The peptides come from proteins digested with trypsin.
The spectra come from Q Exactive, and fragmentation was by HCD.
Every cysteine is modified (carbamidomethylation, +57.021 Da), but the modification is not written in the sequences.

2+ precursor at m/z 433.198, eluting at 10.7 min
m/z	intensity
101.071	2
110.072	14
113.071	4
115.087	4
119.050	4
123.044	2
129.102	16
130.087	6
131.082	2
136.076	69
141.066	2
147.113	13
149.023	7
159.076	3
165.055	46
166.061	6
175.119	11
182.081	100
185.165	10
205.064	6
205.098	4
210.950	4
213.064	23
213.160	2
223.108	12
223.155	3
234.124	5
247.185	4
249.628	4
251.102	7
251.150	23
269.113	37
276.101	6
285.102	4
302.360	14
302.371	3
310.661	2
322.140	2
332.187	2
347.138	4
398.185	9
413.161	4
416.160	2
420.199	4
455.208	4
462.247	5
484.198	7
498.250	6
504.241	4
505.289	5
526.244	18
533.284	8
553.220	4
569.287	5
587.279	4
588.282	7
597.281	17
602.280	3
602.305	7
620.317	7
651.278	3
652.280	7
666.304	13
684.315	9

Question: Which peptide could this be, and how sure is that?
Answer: IHM(+15.99)GAASY
Reliability: 99%

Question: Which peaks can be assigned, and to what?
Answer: 110.072 H immonium; 131.082 internal-AS-CO; 136.076 Y immonium; 141.066 internal-AS-H2O; 159.076 internal-AS; 182.081 y1; 205.064 internal-M(+15.99)G; 223.155 a2; 251.102 y2-H2O; 251.150 b2; 269.113 y2; 276.101 internal-M(+15.99)GA; 285.102 internal-HM(+15.99); 322.140 y3-H2O; 347.138 internal-M(+15.99)GAA; 398.185 b3; 413.161 internal-HM(+15.99)GA; 455.208 b4; 462.247 b5-CH4SO; 498.250 a5; 526.244 b5; 533.284 b6-CH4SO; 569.287 a6; 597.281 b6; 620.317 b7-CH4SO; 666.304 b7-H2O; 684.315 b7

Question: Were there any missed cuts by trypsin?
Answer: Zero missed sites.

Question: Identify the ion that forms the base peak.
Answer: Identity of m/z 182.081: y1 - the last residue (Y), charge 1+.

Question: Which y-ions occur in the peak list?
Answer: y1 and y2.